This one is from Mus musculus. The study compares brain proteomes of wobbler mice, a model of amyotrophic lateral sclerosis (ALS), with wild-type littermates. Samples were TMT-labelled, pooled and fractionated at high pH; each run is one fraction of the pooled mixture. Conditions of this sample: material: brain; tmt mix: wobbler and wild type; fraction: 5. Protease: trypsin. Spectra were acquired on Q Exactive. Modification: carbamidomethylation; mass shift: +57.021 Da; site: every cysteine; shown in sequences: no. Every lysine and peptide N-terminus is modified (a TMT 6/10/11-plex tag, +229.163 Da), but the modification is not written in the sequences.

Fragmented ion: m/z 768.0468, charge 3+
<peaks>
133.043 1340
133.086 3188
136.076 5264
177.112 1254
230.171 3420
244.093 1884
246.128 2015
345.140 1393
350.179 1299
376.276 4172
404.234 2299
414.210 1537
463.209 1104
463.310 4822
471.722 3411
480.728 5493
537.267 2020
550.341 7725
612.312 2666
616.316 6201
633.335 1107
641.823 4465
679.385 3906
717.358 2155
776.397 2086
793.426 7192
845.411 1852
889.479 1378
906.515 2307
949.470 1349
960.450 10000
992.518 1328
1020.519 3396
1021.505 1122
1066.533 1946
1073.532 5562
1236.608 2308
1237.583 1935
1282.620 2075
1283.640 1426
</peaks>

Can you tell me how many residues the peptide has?
Number of residues: 16.

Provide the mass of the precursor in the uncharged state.
2301.119 Da, calculated as (m/z − 1.00728) × 3.

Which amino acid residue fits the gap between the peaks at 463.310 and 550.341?
The interval measures 87.031 and matches serine (S), residue mass 87.032.

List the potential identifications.
SSPDTQDLYCLNESSK (99%)

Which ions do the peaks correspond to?
133.043 is imm. C(cam) | 136.076 is imm. Y | 230.171 is whole tag | 244.093 is QD internal | 345.140 is DTQ internal | 376.276 is y1 | 404.234 is b2 | 463.310 is y2 | 550.341 is y3 | 616.316 is b4 | 679.385 is y4 | 717.358 is b5 | 776.397 is y5-NH3 | 793.426 is y5 | 845.411 is b6 | 889.479 is y6-NH3 | 906.515 is y6 | 960.450 is b7 | 1066.533 is y7 | 1073.532 is b8 | 1236.608 is b9

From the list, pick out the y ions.
y1, y2, y3, y4, y5, y6 and y7.

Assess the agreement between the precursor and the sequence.
Theoretical m/z = 768.0473, thus error = -0.6 ppm.

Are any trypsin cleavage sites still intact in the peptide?
There are none.